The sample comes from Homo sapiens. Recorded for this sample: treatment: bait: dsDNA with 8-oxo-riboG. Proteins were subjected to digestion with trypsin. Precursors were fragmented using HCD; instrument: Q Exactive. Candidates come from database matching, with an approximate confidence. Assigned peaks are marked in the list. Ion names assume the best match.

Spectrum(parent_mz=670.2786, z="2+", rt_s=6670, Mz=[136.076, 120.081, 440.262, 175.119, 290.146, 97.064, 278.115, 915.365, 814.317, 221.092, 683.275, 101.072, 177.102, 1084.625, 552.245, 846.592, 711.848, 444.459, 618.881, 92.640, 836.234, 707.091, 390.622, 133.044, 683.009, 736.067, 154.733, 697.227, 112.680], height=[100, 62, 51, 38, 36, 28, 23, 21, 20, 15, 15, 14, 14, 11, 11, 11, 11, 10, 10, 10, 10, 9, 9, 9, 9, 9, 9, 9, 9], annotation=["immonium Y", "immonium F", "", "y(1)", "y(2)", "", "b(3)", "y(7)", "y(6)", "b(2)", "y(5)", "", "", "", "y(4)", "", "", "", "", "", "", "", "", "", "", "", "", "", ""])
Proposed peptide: YGGFTMMFDDR
P(correct): 99%
PTMs: none; Chemical formula: C59H82N14O18S2; Calculated mass: 1338.5373 Da; Mass error: +4.0 ppm; Source protein: Heterogeneous nuclear ribonucleoprotein K (HNRNPK, P61978); Taxon: Homo sapiens